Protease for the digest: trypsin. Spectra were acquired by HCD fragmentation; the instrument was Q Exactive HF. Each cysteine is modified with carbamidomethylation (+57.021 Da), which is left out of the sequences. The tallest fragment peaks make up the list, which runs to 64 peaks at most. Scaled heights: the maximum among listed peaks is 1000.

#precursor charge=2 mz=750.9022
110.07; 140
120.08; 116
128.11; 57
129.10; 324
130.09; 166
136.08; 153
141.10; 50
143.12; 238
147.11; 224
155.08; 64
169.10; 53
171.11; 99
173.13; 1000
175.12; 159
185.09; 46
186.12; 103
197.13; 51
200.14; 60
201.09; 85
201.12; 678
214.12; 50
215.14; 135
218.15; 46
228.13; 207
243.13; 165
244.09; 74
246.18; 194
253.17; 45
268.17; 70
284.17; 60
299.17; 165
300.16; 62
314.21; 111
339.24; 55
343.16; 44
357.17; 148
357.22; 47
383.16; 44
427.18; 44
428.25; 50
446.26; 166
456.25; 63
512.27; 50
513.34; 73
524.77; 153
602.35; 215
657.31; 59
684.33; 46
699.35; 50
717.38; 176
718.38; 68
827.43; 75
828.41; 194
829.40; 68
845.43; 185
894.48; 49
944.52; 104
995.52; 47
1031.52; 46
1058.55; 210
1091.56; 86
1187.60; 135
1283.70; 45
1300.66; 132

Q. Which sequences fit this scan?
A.
1. TVLENVQDGVAEVK: 0.99

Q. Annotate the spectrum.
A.
* 129.10 = y(1)-H2O+
* 130.09 = y(1)-NH3+
* 143.12 = internal VA-CO
* 147.11 = y(1)+
* 171.11 = internal VA
* 173.13 = a(2)+
* 186.12 = internal NV-CO
* 200.14 = internal VQ-CO
* 201.12 = b(2)+
* 214.12 = internal NV
* 215.14 = internal LE-CO
* 228.13 = internal VQ
* 243.13 = internal LE
* 244.09 = internal EN
* 246.18 = y(2)+
* 300.16 = internal VAE
* 314.21 = b(3)+
* 343.16 = internal ENV
* 357.22 = y(3)-H2O+
* 428.25 = y(4)-H2O+
* 446.26 = y(4)+
* 456.25 = internal VLEN
* 602.35 = y(6)+
* 717.38 = y(7)+
* 827.43 = y(8)-H2O+
* 828.41 = y(8)-NH3+
* 845.43 = y(8)+
* 1058.55 = y(10)+
* 1187.60 = y(11)+
* 1300.66 = y(12)+

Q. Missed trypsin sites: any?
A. No site was missed.

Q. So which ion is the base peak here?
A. The signal at m/z 173.13 corresponds to a(2)+, namely the first 2 residues (TV), charge 1+, minus CO.

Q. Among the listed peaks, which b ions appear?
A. b2 and b3.